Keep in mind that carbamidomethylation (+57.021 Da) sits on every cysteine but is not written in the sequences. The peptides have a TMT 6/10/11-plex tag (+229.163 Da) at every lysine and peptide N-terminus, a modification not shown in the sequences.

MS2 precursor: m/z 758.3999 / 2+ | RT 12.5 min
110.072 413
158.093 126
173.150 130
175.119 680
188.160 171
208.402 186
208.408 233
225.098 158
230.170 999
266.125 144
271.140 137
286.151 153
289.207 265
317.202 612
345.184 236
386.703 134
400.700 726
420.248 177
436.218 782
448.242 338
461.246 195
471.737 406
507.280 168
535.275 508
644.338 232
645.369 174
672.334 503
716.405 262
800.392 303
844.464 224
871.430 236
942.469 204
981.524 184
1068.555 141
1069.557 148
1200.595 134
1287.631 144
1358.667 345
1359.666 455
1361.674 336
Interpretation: SMSHQAAIASQR 99%
Theoretical neutral mass: 1514.7827 Da; Error: +1.7 ppm; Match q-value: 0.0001; Protein match: Vacuolar protein sorting-associated protein 26B (VPS26B, Q4G0F5); Position in protein: 302-313; Species: Homo sapiens; Measured neutral mass: 1514.785 Da
Marked peaks: 230.170 intact tag, 436.218 b(6)(2+), 175.119 y(1), 317.202 b(1), 535.275 b(3), 672.334 b(4), 110.072 imm(H), 471.737 b(7)(2+), 448.242 b(2), 800.392 b(5), 289.207 a(1), 716.405 y(7), 871.430 b(6), 644.338 a(4), 844.464 y(8), 942.469 b(7), 461.246 y(4), 981.524 y(9), 420.248 a(2), 645.369 y(6), 507.280 a(3), 225.098 int(SH), 286.151 y(2)-NH3, 1069.557 y(10) 13C, 266.125 int(HQ), 1068.555 y(10), 271.140 int(QAA), 158.093 y(1)-NH3

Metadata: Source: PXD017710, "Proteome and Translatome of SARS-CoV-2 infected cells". Organism: Homo sapiens. The peptides come from proteins digested with trypsin. The mass spectrometer used was Q Exactive HF, with HCD as the fragmentation method.